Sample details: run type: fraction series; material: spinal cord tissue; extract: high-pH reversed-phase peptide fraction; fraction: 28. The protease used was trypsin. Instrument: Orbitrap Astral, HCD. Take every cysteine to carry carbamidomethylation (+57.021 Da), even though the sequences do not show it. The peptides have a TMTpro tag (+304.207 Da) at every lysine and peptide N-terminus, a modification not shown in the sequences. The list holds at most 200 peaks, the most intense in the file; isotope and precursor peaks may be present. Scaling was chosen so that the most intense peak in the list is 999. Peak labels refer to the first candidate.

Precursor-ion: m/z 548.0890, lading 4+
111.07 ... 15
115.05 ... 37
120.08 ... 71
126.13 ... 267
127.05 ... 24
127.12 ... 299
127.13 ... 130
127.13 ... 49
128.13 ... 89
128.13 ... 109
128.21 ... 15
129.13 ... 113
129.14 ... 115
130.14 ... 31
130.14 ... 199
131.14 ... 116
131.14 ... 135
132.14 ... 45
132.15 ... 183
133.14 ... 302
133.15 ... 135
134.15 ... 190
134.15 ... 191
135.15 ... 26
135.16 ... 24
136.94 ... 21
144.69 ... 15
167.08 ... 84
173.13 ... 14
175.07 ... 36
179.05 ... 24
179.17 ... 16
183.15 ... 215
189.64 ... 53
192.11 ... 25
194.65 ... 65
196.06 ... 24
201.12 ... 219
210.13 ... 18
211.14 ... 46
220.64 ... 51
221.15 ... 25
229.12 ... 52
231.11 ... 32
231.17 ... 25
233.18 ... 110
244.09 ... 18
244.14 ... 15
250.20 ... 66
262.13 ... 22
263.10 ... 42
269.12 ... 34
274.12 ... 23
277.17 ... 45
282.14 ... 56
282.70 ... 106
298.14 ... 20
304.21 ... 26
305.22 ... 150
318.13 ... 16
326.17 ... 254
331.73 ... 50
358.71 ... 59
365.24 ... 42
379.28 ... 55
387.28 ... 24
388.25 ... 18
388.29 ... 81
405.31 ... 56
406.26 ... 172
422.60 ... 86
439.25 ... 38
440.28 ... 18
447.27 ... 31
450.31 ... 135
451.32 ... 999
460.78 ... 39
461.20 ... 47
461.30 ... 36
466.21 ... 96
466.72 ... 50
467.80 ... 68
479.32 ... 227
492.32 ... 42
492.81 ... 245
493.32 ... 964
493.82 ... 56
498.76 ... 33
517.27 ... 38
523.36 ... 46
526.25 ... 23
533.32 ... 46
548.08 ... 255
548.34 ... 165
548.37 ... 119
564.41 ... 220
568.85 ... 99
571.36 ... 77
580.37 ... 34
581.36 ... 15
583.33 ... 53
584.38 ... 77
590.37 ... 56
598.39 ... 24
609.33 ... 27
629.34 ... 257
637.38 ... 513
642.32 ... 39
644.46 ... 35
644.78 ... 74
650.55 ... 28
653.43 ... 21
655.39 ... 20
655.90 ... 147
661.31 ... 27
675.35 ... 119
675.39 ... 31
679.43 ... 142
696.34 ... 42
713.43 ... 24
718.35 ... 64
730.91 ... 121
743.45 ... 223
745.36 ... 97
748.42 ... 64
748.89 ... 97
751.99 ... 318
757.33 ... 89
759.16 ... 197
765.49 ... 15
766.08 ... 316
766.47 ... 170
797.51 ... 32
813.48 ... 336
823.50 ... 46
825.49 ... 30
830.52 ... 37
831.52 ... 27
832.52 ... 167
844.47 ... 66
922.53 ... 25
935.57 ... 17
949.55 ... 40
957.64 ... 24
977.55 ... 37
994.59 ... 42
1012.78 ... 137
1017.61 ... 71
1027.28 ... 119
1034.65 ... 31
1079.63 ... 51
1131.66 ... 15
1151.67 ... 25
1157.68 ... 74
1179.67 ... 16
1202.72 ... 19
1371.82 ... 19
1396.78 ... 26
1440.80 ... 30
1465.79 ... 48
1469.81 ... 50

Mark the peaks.
- y1 +K, 451.32
- y2 +L, 564.41
- y2^2+, 282.70
- y3 +D, 679.43
- y4 +S, 766.47
- y5^2+ +L, 440.28
- y6 +D, 994.59
- b1 +T, 406.26
- b3^2+ +FK, 493.32
- b5^2+ +PI, 598.39
- b6^2+ +D, 655.90
- b9^2+ +LSD, 813.48
- y6-NH3, 977.55
- a3, 957.64
- int(PID), 326.17
- imm F, 120.08
- reporter, 126.13
- reporter, 127.12
- reporter, 127.13
- reporter, 127.13
- reporter, 128.13
- reporter, 128.13
- reporter, 129.13
- reporter, 129.14
- reporter, 130.14
- reporter, 130.14
- reporter, 131.14
- reporter, 131.14
- reporter, 132.14
- reporter, 132.15
- reporter, 133.14
- reporter, 133.15
- reporter, 134.15
- reporter, 134.15
- reporter, 135.15
- reporter, 135.16

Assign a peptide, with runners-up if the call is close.
TFKPIDLSDLK (99%)

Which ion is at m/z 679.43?
The peak at m/z 679.43 is y3: the last 3 residues (DLK), charge 1+.

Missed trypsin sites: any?
Missed sites: 0.

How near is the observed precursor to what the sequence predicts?
Theory gives m/z 548.0895; the error is then -0.9 ppm.